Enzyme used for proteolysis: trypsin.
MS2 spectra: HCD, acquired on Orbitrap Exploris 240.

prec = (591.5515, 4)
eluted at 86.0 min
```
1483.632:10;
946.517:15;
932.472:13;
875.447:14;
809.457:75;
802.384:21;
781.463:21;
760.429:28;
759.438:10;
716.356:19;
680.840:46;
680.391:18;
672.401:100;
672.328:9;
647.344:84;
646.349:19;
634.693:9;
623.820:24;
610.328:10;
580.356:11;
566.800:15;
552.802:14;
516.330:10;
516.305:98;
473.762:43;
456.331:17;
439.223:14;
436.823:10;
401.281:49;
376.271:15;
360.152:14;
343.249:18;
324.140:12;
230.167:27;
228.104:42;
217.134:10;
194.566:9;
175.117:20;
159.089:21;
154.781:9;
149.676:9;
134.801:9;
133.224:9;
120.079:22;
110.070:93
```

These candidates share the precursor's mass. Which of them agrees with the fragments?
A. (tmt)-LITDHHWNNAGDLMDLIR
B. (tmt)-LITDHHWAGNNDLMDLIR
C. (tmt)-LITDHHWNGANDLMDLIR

Choice A, (tmt)-LITDHHWNNAGDLMDLIR. Totals of matched b and y ions: 17 for A, 13 for B and 14 for C.

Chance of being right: 99%
Peak annotations:
- immonium H, 110.070
- immonium W, 159.089
- y1, 175.117
- tag ion, 230.167
- int HW, 324.140
- b1, 343.249
- int DLM, 360.152
- y3, 401.281
- b2, 456.331
- b6^2, 473.762
- y4, 516.305
- b7^2, 566.800
- b8^2, 623.820
- y5, 647.344
- b9-NH3^2, 672.328
- b4, 672.401
- b9^2, 680.840
- b10^2, 716.356
- y6, 760.429
- a5, 781.463
- b12^2, 802.384
- b5, 809.457
- y7, 875.447
- y8, 932.472
- b6, 946.517